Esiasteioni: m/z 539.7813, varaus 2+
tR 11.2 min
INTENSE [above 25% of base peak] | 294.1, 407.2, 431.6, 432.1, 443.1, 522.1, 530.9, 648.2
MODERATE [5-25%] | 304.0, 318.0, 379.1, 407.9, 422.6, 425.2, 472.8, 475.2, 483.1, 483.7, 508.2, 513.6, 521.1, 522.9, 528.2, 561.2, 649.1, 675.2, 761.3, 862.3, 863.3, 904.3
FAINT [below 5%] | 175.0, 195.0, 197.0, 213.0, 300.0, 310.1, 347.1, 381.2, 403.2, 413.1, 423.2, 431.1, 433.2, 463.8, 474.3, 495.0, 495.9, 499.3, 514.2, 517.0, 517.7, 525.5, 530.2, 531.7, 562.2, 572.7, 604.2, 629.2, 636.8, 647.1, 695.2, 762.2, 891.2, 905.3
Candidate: ICTLSEKER (99%)
Mods: none; Formula: C44H79N13O16S; Monoisotopic mass: 1077.5488 Da; Cleavages seen: 8 of 8; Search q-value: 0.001; Protein match: Albumin (ALB, P02768); Location: 537-545; Measured neutral mass: 1077.548 Da; Order not fixed by the main ion series: none
Identified fragments:
530.9  parent-H2O^2
431.6  y7^2
648.2  y5
432.1  y3
483.1  y8^2
649.1  y5+i
862.3  y7
904.3  b8
422.6  y7-H2O^2
561.2  y4
761.3  y6
318.0  b3
304.0  y2
863.3  y7+i
413.1  b4-H2O
175.0  y1
905.3  b8+i
300.0  b3-H2O
431.1  b4
647.1  b6
629.2  b6-H2O
433.2  y3+i
403.2  a4
762.2  y6+i
562.2  y4+i

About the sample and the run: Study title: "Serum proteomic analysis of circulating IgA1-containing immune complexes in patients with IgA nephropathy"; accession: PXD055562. Organism of origin: Homo sapiens. Digestion of the proteins employed trypsin. Instrument: LTQ Orbitrap Velos. Fragment tolerance: 0.5 m/z.